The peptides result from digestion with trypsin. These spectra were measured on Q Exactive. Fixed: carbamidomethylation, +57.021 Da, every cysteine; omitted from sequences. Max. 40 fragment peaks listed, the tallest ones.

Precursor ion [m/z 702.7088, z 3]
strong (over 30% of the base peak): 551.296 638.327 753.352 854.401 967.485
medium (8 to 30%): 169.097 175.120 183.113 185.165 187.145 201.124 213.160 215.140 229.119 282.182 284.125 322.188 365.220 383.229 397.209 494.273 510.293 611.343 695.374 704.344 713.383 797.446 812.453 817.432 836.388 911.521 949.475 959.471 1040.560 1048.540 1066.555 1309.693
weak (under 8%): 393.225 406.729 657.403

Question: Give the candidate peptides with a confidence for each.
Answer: IDPALTSVSGVVLTDSGTAFR (99%)

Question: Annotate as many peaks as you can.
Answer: 854.40: y8; 638.33: y6; 753.35: y7; 967.49: y9; 551.30: y5; 1066.56: y10; 169.10: internal PA; 229.12: b2; 185.17: internal VL-CO; 175.12: y1; 510.29: b5; 397.21: b4; 383.23: internal PALT; 836.39: y8-H2O; 201.12: a2; 282.18: internal PAL; 213.16: internal VL; 1040.56: b11; 1048.54: y10-H2O; 611.34: b6; 949.48: y9-H2O; 284.13: internal DPA; 215.14: internal LT; 797.45: b8; 322.19: y2; 187.15: internal LT-CO; 494.27: y4; 393.23: y3

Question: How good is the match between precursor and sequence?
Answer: With a calculated m/z of 702.7074, the error comes to +2.0 ppm.

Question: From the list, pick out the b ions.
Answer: b2, b4, b5, b6, b8 and b11.

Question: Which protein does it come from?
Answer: Cell shape-determining protein MreC (Pden_4033, A1B9A5), residues 115 to 135.